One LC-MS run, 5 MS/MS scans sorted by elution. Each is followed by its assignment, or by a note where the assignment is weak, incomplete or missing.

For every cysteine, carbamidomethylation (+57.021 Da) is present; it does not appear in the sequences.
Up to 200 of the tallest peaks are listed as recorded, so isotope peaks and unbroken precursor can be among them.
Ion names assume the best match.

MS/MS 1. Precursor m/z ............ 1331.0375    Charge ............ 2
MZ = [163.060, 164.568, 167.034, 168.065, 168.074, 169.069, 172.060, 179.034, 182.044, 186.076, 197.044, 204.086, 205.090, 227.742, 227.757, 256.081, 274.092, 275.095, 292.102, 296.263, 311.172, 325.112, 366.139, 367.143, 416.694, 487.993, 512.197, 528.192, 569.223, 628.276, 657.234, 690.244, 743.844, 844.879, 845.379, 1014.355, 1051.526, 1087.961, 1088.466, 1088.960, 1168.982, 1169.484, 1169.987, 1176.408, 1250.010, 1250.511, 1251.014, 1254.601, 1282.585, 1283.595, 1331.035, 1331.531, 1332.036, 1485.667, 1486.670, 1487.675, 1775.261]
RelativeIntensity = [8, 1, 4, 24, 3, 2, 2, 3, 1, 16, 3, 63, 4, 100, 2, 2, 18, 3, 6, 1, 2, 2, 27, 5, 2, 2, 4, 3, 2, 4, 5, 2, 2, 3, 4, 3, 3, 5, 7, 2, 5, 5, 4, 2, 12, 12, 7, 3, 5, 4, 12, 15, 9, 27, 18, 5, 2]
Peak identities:
ion	m/z
y5	628.276
y9	1051.526
HexNAc-2H2O oxonium	168.065
HexNAc-H2O oxonium	186.076
HexNAc oxonium	204.086
HexHexNAc oxonium	366.139
Hex2HexNAc oxonium	528.192
Y2++	844.879
Y5++	1087.961
Y0	1282.585
Y1	1485.667
parent++	1331.035
int(PVN)	311.172
HexNAc-2H2O oxonium isotope	169.069
HexNAc oxonium isotope	205.090
HexHexNAc oxonium isotope	367.143
Y2++ isotope	845.379
Y5++ isotope	1088.466
Y5++ 2nd isotope	1088.960
Y0 isotope	1283.595
parent++ isotope	1331.531
parent++ 2nd isotope	1332.036
Y1 isotope	1486.670
Y1 2nd isotope	1487.675
What it could be: {"CAPVNISCYAK with an N-glycan of about 1378 Da, composition not settled": "90%"}

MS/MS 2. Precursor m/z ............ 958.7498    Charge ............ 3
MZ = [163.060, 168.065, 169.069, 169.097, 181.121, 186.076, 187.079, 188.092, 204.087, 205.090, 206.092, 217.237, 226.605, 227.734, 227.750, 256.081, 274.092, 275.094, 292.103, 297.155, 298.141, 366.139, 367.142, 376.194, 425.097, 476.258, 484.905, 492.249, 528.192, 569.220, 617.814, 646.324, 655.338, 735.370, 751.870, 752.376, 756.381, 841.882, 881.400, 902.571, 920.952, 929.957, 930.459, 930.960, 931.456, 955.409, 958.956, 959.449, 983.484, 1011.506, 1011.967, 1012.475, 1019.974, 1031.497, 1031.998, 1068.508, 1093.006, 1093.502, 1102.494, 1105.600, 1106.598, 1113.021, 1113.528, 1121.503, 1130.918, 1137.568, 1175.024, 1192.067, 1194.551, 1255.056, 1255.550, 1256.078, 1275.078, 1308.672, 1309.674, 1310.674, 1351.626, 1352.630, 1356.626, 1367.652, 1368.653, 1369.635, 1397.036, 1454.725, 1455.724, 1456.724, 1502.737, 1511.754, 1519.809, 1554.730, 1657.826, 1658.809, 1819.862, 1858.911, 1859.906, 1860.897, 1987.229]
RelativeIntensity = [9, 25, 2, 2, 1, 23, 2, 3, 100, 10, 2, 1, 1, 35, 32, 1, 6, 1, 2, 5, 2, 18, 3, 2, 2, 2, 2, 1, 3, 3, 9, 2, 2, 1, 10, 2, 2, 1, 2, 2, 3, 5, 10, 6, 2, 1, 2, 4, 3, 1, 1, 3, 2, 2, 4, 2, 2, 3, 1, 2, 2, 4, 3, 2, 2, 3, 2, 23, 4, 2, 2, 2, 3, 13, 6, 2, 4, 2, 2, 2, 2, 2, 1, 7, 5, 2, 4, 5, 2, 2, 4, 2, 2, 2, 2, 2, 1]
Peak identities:
ion	m/z
y11++	646.324
y13	1502.737
y13++	751.870
b9	1011.506
b13	1511.754
b13++	756.381
HexNAc-2H2O oxonium	168.065
HexNAc-H2O oxonium	186.076
HexNAc oxonium	204.087
HexHexNAc oxonium	366.139
Hex2HexNAc oxonium	528.192
Y2++	1011.967
Y3++	1093.006
Y5++	1255.056
Y1	1819.862
HexNAc-2H2O oxonium isotope	169.069
HexNAc-H2O oxonium isotope	187.079
HexNAc oxonium isotope	205.090
HexNAc oxonium 2nd isotope	206.092
HexHexNAc oxonium isotope	367.142
y13++ isotope	752.376
Y2++ isotope	1012.475
Y3++ isotope	1093.502
Y5++ isotope	1255.550
What it could be: {"NPNLSADWLRLACS with an N-glycan of about 1257 Da, composition not settled": "90%"}

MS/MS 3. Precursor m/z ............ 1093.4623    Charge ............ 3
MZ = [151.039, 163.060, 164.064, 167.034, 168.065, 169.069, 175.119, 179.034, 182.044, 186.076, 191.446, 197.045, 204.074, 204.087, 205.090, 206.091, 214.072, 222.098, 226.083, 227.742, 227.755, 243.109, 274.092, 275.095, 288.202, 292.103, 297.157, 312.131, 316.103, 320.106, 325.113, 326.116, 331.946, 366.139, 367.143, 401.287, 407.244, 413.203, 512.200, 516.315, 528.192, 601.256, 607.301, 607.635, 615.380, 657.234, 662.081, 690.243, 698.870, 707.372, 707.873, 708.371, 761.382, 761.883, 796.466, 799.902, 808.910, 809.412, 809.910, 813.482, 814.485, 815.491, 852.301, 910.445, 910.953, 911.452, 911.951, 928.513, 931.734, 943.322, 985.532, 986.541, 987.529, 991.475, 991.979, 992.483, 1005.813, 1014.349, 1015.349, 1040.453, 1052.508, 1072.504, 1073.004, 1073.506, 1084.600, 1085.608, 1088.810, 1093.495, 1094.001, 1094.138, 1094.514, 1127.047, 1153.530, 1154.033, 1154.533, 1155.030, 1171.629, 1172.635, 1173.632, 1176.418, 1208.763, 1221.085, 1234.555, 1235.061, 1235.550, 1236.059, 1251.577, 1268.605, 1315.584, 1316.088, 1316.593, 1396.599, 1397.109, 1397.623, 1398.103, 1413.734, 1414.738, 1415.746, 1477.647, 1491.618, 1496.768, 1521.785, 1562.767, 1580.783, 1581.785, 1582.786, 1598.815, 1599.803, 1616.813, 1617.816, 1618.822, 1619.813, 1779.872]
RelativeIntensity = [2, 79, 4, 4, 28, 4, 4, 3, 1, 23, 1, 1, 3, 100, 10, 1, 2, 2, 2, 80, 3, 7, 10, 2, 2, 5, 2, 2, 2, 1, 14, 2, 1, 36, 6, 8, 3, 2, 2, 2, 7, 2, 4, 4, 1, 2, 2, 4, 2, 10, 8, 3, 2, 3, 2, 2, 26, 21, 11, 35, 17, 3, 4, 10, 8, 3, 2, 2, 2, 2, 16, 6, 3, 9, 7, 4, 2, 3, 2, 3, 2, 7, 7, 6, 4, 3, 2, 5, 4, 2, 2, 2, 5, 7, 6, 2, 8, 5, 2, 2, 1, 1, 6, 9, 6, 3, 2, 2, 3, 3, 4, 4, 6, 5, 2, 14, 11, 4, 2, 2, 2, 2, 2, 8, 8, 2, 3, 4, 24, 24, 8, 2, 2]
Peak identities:
ion	m/z
y1	175.119
y2	288.202
y3	401.287
y4	516.315
y5	615.380
y7	813.482
y7++	407.244
y8	928.513
y9	985.532
y10	1084.600
y11	1171.629
b2	243.109
b6	601.256
b2-NH3	226.083
b3-H2O	312.131
HexNAc-2H2O oxonium	168.065
HexNAc-H2O oxonium	186.076
HexNAc oxonium	204.087
HexHexNAc oxonium	366.139
Hex2HexNAc oxonium	528.192
Y2+++	607.301
Y0++	707.372
Y1++	808.910
Y2++	910.445
Y3++	991.475
Y4++	1072.504
Y5++	1153.530
Y0	1413.734
Y1	1616.813
int(DPTV)	413.203
HexNAc-2H2O oxonium isotope	169.069
HexNAc oxonium isotope	205.090
HexNAc oxonium 2nd isotope	206.091
HexHexNAc oxonium isotope	367.143
Y2+++ isotope	607.635
Y0++ isotope	707.873
Y0++ 2nd isotope	708.371
Y1++ isotope	809.412
Y1++ 2nd isotope	809.910
y7 isotope	814.485
y7 2nd isotope	815.491
Y2++ isotope	910.953
Y2++ 2nd isotope	911.452
Y2++ 3rd isotope	911.951
y9 isotope	986.541
Y3++ isotope	991.979
Y3++ 2nd isotope	992.483
Y4++ isotope	1073.004
Y4++ 2nd isotope	1073.506
y10 isotope	1085.608
Y5++ isotope	1154.033
Y5++ 2nd isotope	1154.533
Y5++ 3rd isotope	1155.030
y11 isotope	1172.635
y11 2nd isotope	1173.632
Y0 isotope	1414.738
Y0 2nd isotope	1415.746
Y1 isotope	1617.816
Y1 2nd isotope	1618.822
Y1 3rd isotope	1619.813
What it could be: {"NQSVGDPTVDLIR with an N-glycan of about 1865 Da, composition not settled": "90%"}

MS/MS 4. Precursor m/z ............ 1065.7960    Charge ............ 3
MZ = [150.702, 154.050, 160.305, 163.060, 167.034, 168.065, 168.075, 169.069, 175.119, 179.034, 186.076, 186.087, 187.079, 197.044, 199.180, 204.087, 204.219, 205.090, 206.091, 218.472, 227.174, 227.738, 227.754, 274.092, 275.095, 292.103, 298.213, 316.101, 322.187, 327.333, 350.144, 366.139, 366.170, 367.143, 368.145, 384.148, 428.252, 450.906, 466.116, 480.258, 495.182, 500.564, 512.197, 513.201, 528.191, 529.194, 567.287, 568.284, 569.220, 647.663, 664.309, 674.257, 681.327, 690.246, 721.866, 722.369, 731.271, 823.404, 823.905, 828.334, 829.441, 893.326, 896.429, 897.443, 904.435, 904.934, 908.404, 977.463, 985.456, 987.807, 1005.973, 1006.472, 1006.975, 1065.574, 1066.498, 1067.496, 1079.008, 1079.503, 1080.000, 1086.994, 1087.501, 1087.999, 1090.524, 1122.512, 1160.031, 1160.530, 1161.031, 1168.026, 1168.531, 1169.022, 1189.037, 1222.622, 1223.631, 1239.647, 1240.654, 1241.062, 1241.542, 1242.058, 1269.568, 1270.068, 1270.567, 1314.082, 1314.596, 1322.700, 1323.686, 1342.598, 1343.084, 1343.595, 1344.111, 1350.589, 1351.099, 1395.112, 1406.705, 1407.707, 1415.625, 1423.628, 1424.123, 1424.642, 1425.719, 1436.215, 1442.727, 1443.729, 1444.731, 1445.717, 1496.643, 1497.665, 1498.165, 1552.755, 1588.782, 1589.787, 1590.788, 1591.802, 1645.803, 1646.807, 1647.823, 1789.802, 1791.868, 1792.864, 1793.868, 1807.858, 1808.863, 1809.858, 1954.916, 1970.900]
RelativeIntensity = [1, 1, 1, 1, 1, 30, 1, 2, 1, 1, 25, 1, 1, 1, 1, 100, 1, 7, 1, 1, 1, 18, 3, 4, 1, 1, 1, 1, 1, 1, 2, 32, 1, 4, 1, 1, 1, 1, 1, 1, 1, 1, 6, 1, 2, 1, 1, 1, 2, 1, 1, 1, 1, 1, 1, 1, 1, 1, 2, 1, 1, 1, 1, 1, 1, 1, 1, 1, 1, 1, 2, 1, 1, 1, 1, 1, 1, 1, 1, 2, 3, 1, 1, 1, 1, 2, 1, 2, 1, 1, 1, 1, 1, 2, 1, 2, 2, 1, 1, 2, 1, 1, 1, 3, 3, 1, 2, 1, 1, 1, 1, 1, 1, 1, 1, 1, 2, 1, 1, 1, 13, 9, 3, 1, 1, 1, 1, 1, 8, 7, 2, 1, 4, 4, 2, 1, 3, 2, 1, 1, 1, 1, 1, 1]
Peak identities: none made
What it could be: no reliable match

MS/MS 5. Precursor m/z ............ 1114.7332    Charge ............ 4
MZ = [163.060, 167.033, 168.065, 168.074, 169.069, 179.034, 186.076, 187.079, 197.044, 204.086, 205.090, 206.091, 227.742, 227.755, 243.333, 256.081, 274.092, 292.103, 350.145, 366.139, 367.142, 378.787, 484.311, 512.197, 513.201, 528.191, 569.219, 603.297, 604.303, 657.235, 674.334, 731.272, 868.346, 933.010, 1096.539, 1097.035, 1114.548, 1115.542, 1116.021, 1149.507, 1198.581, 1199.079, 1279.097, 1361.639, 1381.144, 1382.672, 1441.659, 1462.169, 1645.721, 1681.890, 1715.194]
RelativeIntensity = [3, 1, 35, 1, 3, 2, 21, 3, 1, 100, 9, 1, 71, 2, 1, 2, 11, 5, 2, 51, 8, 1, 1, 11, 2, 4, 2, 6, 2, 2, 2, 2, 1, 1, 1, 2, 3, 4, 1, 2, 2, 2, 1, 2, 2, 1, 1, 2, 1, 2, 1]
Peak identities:
ion	m/z
y5	603.297
y6	674.334
y10	1149.507
b5	484.311
HexNAc-2H2O oxonium	168.065
HexNAc-H2O oxonium	186.076
HexNAc oxonium	204.086
NeuAc-H2O oxonium	274.092
NeuAc oxonium	292.103
HexHexNAc oxonium	366.139
HexHexNAcFuc oxonium	512.197
Hex2HexNAc oxonium	528.191
HexHexNAcNeuAc oxonium	657.235
Y1++	1096.539
Y3++	1279.097
HexNAc-2H2O oxonium isotope	169.069
HexNAc-H2O oxonium isotope	187.079
HexNAc oxonium isotope	205.090
HexNAc oxonium 2nd isotope	206.091
HexHexNAc oxonium isotope	367.142
HexHexNAcFuc oxonium isotope	513.201
y5 isotope	604.303
Y1++ isotope	1097.035
What it could be: {"AVISLLN[Glycan:HexNAc6Hex5Fuc1NeuAc1]ETMNEAPEETK at M+1": "90%"}

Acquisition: The proteins underwent trypsin digestion. Method used for fragmentation: HCD.